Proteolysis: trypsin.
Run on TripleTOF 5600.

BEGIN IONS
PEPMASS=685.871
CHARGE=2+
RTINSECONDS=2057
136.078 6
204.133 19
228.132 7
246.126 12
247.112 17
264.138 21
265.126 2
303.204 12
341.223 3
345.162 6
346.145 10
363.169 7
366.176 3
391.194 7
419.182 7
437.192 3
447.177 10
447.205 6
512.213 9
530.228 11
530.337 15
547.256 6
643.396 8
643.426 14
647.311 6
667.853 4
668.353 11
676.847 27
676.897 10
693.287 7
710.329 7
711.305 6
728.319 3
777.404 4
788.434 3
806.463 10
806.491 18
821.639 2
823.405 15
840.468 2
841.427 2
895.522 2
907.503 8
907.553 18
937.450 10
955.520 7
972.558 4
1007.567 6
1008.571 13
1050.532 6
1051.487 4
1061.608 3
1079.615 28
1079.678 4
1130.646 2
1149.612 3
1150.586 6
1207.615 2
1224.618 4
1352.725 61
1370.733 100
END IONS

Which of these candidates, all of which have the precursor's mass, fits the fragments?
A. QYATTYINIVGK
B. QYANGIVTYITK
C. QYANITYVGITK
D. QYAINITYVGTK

Pick A, QYATTYINIVGK.

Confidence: confident
Assigned peaks: 136.078 = imm. Y, 204.133 = y2, 264.138 = a2, 303.204 = y3, 341.223 = internal INI, 345.162 = b3-H2O, 346.145 = b3-NH3, 363.169 = b3, 530.337 = y5, 547.256 = b5-H2O, 643.426 = y6, 710.329 = b6-H2O, 711.305 = b6-NH3, 728.319 = b6, 806.491 = y7, 823.405 = b7-H2O, 841.427 = b7, 937.450 = b8-H2O, 1008.571 = y9, 1050.532 = b9-H2O, 1061.608 = y10-H2O, 1079.615 = y10, 1149.612 = b10-H2O, 1150.586 = b10-NH3, 1207.615 = b11-NH3, 1224.618 = b11, 1370.733 = precursor